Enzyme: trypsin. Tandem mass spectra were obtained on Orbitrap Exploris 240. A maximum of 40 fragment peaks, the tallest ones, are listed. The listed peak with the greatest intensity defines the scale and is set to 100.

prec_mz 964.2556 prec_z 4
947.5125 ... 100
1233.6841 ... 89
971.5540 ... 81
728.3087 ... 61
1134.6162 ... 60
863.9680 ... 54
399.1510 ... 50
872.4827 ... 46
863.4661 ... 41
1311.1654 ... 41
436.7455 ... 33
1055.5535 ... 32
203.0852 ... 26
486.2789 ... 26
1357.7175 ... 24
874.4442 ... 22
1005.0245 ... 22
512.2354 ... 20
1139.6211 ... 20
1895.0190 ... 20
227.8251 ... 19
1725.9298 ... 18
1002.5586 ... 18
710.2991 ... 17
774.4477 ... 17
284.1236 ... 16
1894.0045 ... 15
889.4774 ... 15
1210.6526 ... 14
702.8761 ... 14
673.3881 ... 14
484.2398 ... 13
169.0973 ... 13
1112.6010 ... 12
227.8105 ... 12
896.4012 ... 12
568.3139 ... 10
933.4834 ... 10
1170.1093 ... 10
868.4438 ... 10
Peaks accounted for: 169.0973 b2-NH3, 284.1236 int PAD, 399.1510 int PADD, 436.7455 b9++, 486.2789 b10++, 512.2354 int PADDL, 673.3881 b7, 774.4477 y7, 863.4661 y16++, 863.9680 y16++ isotope, 872.4827 b9, 874.4442 y25+++, 889.4774 y8, 947.5125 y18++, 971.5540 b10, 1002.5586 y9, 1005.0245 y19++, 1055.5535 y20++, 1134.6162 b11, 1139.6211 y10, 1210.6526 y11, 1233.6841 b12, 1311.1654 y25++, 1357.7175 y12, 1725.9298 y16, 1894.0045 y18, 1895.0190 y18 isotope
Possible sequences:
* KGSITSVQAVYVPADDLTDPAPATVFAHLDATTVLNR 0.90
PTMs: none; Calculated monoisotopic mass: 3852.9898 Da; Bond coverage: 15 of 36; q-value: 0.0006; Order not shown by the fragments: K1-V7, Q8-A9, P13-L17, P20-A21, P22-V25, A31-R37